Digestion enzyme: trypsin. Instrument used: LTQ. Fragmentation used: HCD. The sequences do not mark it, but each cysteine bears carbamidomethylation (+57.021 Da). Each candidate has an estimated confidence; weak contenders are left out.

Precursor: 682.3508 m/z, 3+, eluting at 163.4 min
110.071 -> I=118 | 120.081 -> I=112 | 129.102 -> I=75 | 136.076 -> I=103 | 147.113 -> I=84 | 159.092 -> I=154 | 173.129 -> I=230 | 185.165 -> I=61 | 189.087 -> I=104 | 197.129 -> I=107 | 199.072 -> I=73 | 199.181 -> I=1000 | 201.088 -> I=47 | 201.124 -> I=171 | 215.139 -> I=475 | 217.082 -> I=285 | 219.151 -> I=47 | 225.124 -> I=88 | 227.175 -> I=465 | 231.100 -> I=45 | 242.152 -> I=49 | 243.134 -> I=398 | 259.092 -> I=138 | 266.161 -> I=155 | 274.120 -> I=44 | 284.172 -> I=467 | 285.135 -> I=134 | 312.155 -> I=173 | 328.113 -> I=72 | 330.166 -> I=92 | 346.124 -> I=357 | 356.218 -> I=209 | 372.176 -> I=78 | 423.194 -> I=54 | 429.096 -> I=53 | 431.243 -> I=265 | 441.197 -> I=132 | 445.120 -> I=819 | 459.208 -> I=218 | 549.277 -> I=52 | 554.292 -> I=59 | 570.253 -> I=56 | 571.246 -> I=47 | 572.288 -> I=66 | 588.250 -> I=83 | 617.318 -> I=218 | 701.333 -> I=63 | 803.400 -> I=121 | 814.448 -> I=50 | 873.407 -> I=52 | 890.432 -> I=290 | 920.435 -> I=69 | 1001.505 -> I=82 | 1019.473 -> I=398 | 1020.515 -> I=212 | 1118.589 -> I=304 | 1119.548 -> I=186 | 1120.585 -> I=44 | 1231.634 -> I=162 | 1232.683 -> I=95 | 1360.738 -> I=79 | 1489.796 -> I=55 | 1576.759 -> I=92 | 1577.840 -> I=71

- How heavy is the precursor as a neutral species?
  The neutral mass is 2044.031 Da, from (m/z − 1.00728) × 3.

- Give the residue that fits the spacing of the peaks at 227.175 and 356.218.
  The spacing comes out at 129.043. That corresponds to glutamate (E), residue mass 129.043.

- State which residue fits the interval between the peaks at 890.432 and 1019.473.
  The peaks are 129.041 apart, matching glutamate (E) with residue mass 129.043.

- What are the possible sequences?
  1. LLELSEELVESWWFHK [very strong, 99%]

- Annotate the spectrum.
  immonium H (110.07), immonium F (120.08), y1-H2O (129.10), y1 (147.11), immonium W (159.09), a2 (199.18), b2 (227.18), y2-H2O (266.16), y2 (284.17), internal-ELS-H2O (312.16), internal-SEE-H2O (328.11), internal-ELS (330.17), internal-SEE (346.12), b3 (356.22), internal-EEL (372.18), y3 (431.24), internal-ELSE (459.21), y4 (617.32), y5 (803.40), y6-NH3 (873.41), y6 (890.43), y7 (1019.47), y9 (1231.63)